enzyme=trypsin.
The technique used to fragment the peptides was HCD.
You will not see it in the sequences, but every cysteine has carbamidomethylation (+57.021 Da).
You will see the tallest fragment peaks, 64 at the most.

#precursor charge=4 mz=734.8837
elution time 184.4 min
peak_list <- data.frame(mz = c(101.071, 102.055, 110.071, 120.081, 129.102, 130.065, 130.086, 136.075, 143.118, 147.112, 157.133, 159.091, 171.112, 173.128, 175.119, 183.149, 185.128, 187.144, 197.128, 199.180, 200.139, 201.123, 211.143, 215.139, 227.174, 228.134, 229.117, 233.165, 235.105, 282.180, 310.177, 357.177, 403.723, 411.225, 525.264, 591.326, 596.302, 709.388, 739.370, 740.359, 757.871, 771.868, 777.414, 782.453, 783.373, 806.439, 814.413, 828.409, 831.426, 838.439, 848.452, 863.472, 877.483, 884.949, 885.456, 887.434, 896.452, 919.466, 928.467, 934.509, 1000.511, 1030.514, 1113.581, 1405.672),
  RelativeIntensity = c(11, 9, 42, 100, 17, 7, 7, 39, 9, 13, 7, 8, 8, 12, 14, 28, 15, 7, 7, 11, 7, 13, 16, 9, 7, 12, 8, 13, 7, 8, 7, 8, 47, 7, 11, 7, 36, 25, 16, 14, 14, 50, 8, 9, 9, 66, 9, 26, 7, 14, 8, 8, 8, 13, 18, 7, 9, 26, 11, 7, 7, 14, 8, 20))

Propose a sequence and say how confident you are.
GEGRPLEVFQYEHILSFGAPLANTYK (prob. 0.99)

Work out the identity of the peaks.
| m/z | ion |
|---|---|
| 101.071 | Q immonium |
| 102.055 | E immonium |
| 110.071 | H immonium |
| 120.081 | F immonium |
| 129.102 | y1-H2O |
| 130.086 | y1-NH3 |
| 136.075 | Y immonium |
| 147.112 | y1 |
| 157.133 | int LA-CO |
| 173.128 | int LS-CO |
| 183.149 | int PL-CO |
| 185.128 | int LA |
| 199.180 | int IL-CO |
| 201.123 | int LS |
| 211.143 | int PL |
| 227.174 | int IL |
| 229.117 | int EV |
| 282.180 | int APL |
| 310.177 | y2 |
| 403.723 | y7^2 |
| 411.225 | y3 |
| 525.264 | y4 |
| 596.302 | y5 |
| 709.388 | y6 |
| 739.370 | b7 |
| 771.868 | b13^2 |
| 806.439 | y7 |
| 828.409 | b14^2 |
| 838.439 | b8 |
| 877.483 | y8 |
| 884.949 | b15^2 |
| 885.456 | b15^2 isotope |
| 919.466 | b16-H2O^2 |
| 928.467 | b16^2 |
| 934.509 | y9 |
| 1030.514 | b18^2 |
| 1405.672 | b12 |

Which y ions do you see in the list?
y1, y2, y3, y4, y5, y6, y7, y8 and y9.